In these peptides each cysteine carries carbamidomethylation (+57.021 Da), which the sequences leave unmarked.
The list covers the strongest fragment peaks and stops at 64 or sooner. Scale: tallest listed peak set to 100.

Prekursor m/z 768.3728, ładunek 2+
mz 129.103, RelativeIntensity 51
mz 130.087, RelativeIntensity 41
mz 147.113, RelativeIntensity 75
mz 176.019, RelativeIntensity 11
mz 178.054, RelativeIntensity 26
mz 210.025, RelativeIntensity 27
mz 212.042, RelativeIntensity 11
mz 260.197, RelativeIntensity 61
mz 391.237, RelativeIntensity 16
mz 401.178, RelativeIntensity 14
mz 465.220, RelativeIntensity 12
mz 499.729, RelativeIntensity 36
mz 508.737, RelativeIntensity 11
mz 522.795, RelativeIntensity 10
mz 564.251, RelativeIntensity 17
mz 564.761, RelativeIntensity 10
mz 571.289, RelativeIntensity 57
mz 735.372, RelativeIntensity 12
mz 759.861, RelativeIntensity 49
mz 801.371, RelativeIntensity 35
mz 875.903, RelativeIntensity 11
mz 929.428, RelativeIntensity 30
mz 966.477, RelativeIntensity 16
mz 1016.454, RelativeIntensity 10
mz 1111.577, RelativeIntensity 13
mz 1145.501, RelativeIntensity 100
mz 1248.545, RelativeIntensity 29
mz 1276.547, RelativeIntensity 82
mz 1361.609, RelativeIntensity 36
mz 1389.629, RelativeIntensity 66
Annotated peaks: y1 147.113, y2 260.197, y3 391.237, y6 735.372, b3 401.178, b5 571.289, b7 801.371, b8 929.428, b8(2+) 465.220, b9 1016.454, b9(2+) 508.737, b10 1145.501, b11 1276.547, b12 1389.629, y1-H2O 129.103, y1-NH3 130.087, y12-H2O 1361.609, b9-H2O(2+) 499.729, b10-H2O(2+) 564.251, a11 1248.545, precursor-NH3(2+) 759.861
Proposed peptides:
1) RDEAVTEQSEMLK (confidence 99%)
PTMs: none
Molecular formula: C62H106N18O25S
Bond coverage: 8 of 12
Taxon: Pseudomonas aeruginosa
Stretches of unproven order: R1-E3, A4-V5, T6-E7

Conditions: Source species: Pseudomonas aeruginosa PAO1. The study asks how Pseudomonas aeruginosa changes its proteome when it senses siderophores made by other microbes (xenosiderophores). PAO1 was grown under iron starvation with or without different xenosiderophores, and cell lysates were analysed by shotgun proteomics in biological triplicates. Sample details: strain: PAO1; material: cell lysate; medium: iron-starvation medium. Peptides were generated by digestion with trypsin. Instrument used: Q Exactive.